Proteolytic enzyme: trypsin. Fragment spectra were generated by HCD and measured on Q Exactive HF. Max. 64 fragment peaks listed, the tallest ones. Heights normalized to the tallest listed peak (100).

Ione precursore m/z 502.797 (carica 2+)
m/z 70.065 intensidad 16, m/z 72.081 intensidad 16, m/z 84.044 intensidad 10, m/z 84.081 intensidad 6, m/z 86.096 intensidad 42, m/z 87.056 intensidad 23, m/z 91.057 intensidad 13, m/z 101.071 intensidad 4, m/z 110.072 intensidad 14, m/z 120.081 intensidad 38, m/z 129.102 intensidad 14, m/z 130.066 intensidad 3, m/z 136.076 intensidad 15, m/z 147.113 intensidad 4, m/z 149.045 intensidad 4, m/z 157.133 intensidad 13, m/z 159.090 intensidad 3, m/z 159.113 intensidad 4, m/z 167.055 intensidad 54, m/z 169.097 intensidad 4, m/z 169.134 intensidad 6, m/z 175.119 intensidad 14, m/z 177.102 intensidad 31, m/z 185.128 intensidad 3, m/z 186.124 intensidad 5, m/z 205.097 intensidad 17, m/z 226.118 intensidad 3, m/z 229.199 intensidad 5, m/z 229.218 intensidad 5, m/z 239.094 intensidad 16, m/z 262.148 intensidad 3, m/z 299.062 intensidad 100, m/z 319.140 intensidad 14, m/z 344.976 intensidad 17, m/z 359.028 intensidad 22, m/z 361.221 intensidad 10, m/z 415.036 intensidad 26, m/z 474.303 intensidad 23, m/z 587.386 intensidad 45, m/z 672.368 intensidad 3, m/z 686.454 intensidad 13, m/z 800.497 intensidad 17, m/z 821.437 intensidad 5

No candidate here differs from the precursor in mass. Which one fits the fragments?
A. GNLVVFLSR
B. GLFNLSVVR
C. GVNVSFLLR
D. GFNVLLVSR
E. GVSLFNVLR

Answer: D
For the b and y ions, the match counts are 2 for A, 1 for B, 1 for C, 9 for D and 1 for E.

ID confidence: 0.99
Identified fragments: 175.12 is y1, 262.15 is y2, 361.22 is y3, 474.30 is y4, 587.39 is y5, 686.45 is y6, 800.50 is y7, 205.10 is b2, 319.14 is b3, 177.10 is a2, 72.08 is imm. V, 86.10 is imm. L/I, 87.06 is imm. N, 120.08 is imm. F